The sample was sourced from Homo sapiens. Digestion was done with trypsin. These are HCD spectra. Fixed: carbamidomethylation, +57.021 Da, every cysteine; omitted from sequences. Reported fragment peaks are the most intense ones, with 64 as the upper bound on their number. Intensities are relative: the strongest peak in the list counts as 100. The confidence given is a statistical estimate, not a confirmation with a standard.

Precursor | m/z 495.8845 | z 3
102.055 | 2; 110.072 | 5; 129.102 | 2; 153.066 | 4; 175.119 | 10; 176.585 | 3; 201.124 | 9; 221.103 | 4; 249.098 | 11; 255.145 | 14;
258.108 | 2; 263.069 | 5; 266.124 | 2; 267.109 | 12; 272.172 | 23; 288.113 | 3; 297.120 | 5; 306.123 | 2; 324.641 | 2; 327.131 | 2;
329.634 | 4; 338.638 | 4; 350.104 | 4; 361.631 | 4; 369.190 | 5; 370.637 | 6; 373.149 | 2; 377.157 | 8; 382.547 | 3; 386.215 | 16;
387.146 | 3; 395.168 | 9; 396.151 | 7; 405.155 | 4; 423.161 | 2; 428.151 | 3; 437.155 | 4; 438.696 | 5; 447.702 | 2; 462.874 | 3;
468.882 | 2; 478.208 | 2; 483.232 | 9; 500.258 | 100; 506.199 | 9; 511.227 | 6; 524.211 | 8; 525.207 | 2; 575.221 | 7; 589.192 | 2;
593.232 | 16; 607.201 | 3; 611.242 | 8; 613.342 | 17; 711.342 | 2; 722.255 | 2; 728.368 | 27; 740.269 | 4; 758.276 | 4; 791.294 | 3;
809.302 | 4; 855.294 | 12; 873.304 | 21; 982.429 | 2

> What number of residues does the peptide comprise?
12 residues long.

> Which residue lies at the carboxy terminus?
Residue: arginine (R).

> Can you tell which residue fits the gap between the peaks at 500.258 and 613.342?
The observed gap, 113.084, agrees with the residue mass of leucine or isoleucine (L/I), 113.084.

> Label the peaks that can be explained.
175.119,y1
272.172,y2
386.215,y3
500.258,y4
613.342,y5
728.368,y6
267.109,b2
395.168,b3
524.211,b4
611.242,b5
306.123,b5(2+)
758.276,b6
873.304,b7
437.155,b7(2+)
255.145,y2-17
369.190,y3-17
483.232,y4-17
711.342,y6-17
249.098,b2-18
377.157,b3-18
506.199,b4-18
593.232,b5-18
297.120,b5-18(2+)
740.269,b6-18
370.637,b6-18(2+)
809.302,b7-64
855.294,b7-18
428.151,b7-18(2+)
102.055,a1
258.108,internal-QE
263.069,internal-M[+15.9949]D
266.124,internal-HQ
350.104,internal-SM[+15.9949]D
110.072,H immonium

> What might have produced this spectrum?
EHQESM[+15.9949]DINNPR (high)

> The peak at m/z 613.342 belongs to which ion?
Peak m/z 613.342 -> y5: the last 5 residues (INNPR), charge 1+.